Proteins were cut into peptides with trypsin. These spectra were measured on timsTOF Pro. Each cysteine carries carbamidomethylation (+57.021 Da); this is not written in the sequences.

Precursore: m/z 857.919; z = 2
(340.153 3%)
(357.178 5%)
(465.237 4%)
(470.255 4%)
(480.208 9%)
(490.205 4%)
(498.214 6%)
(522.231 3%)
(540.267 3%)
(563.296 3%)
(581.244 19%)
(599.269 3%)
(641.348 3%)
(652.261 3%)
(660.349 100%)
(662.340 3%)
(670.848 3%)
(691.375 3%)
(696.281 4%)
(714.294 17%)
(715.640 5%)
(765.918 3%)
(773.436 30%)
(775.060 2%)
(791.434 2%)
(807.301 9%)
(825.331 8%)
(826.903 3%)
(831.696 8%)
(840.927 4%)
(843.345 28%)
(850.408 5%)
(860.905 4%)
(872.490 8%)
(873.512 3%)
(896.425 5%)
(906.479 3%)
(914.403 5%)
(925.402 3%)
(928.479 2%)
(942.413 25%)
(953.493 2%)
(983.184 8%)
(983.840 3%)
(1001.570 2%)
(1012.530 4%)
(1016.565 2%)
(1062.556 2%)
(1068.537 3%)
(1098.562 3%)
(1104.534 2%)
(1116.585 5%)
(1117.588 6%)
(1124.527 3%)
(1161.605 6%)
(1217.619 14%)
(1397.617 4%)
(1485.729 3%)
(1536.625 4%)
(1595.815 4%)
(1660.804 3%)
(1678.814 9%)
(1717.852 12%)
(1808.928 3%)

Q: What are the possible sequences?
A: [Gln->pyro-Glu]-QIDGTTDEVLPMGSIR (confident)

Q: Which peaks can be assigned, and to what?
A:
340.153 → b3
480.208 → b5-H2O
498.214 → b5
563.296 → y5
599.269 → b6
660.349 → y6
696.281 → b7-H2O
714.294 → b7
773.436 → y7
825.331 → b8-H2O
843.345 → b8
872.490 → y8
942.413 → b9
1098.562 → y10-H2O
1116.585 → y10
1117.588 → y10 M+1
1217.619 → y11